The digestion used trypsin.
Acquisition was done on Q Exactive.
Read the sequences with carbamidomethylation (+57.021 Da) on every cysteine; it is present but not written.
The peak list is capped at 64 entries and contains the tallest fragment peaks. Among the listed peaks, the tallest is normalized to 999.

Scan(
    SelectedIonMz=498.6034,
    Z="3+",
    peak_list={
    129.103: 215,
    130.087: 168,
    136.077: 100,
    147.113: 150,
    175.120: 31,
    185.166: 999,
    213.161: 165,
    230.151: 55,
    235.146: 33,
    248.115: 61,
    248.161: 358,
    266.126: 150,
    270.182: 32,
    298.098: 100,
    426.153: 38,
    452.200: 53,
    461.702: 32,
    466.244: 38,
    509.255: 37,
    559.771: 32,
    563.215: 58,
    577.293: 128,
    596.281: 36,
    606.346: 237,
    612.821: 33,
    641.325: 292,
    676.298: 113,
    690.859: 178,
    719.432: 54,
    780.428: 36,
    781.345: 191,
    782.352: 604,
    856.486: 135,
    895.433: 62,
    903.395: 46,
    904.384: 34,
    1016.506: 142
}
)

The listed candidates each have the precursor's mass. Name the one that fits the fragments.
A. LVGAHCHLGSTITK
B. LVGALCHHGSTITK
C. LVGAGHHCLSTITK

Answer A: LVGAHCHLGSTITK.

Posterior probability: 0.99
Explained peaks:
129.103: y1-H2O
130.087: y1-NH3
147.113: y1
185.166: a2
213.161: b2
230.151: y2-H2O
248.161: y2
266.126: int. GAH
270.182: b3
298.098: int. HC
426.153: int. GAHC
577.293: y10++
606.346: y6
612.821: y11++
641.325: y12++
690.859: y13++
719.432: y7
856.486: y8